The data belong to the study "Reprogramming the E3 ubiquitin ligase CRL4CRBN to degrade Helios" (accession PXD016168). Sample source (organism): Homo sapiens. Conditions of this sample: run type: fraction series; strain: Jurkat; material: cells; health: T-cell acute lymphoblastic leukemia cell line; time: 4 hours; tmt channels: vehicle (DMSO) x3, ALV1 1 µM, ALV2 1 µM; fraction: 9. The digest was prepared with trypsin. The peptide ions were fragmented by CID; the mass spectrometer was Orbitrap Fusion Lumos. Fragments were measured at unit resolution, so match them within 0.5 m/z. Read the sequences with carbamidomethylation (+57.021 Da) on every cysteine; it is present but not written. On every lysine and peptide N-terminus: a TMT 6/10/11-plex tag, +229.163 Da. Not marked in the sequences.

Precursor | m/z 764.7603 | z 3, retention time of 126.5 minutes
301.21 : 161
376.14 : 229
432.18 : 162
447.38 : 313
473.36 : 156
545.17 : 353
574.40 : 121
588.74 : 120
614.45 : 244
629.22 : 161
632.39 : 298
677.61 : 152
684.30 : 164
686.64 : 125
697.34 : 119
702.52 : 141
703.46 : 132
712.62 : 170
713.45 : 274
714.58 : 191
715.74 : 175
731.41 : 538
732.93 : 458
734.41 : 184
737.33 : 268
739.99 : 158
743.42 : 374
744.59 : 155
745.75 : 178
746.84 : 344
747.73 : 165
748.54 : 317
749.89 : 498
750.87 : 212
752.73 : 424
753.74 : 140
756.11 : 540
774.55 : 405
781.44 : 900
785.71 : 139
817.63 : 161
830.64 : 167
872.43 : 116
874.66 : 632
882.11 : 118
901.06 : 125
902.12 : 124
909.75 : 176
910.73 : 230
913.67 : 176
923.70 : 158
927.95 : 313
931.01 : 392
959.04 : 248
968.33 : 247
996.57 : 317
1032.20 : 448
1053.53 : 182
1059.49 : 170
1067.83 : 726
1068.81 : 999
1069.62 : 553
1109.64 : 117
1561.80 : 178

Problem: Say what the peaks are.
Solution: y11 2+ = 781.44 | y13 2+ = 874.66 | b5 = 731.41 | y10 2+ = 732.93 | y5 = 774.55 | y14 2+ = 931.01 | b3 = 545.17 | y15 2+ = 996.57 | y2 = 447.38 | b4 or b9 2+ = 632.39 | b5-H2O = 713.45 | b15 2+ = 959.04 | b4-H2O = 614.45 | y1 = 376.14 | y11 = 1561.80 | y6-NH3 = 913.67 | b2 = 432.18 | b1 = 301.21 | b14 2+ = 923.70 | y4 = 677.61 | y8 2+ = 588.74

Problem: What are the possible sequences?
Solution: AMLSVPQCFVRPTEAK [99%]

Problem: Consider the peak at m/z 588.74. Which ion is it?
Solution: m/z 588.74, ion y8 2+, the last 8 residues (FVRPTEAK), charge 2+.

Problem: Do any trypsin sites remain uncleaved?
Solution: No missed cleavages.

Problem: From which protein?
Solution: ATP-dependent RNA helicase DHX15 (DHX15, O43143), residues 592 to 607.